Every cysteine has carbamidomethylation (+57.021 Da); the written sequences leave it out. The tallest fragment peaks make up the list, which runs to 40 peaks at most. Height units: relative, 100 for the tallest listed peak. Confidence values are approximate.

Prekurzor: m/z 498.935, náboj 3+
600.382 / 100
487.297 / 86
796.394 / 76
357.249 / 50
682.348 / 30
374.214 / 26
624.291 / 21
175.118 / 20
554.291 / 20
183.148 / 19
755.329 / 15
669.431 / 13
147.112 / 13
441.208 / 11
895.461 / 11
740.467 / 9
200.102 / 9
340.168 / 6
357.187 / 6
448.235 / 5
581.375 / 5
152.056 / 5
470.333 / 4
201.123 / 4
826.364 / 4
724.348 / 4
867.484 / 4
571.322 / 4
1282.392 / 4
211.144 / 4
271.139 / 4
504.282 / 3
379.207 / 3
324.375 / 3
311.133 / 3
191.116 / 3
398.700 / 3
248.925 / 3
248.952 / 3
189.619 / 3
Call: GIHAMGGMAAQIPIK
Match probability: 99%
PTMs: none | Explained intensity: 23% | Cleavages seen: 7 of 14 | Protein: Bifunctional glyoxylate cycle protein (icl-1, Q10663) | Location: 758-772 | Organism: Caenorhabditis elegans | Measured neutral mass: 1493.783 Da | Order taken from the database: G1-A4, M5-G7, A10-Q11, P13-I14
Ions assigned: y(1) = 147.112, y(3) = 357.249, y(4) = 470.333, y(6) = 669.431, y(7) = 740.467, b(4) = 379.207, b(7) = 624.291, b(8) = 755.329, b(9) = 826.364, y(5)-17 = 581.375, int AAQ = 271.139

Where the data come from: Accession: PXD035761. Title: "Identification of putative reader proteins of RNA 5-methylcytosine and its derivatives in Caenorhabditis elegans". Species: Caenorhabditis elegans. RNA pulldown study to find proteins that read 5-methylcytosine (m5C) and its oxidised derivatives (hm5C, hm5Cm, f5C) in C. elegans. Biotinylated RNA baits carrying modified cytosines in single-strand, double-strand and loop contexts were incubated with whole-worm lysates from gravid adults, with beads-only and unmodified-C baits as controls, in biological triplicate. Sample conditions: material: whole worm lysate, RNA bait pulldown; time: gravid adult; medium: NGM plates with E. coli HB101. Protein cleavage by trypsin. Instrument used: Q Exactive. The peak lists were processed by MaxQuant, which moves fragments of known charge to their 1+ m/z.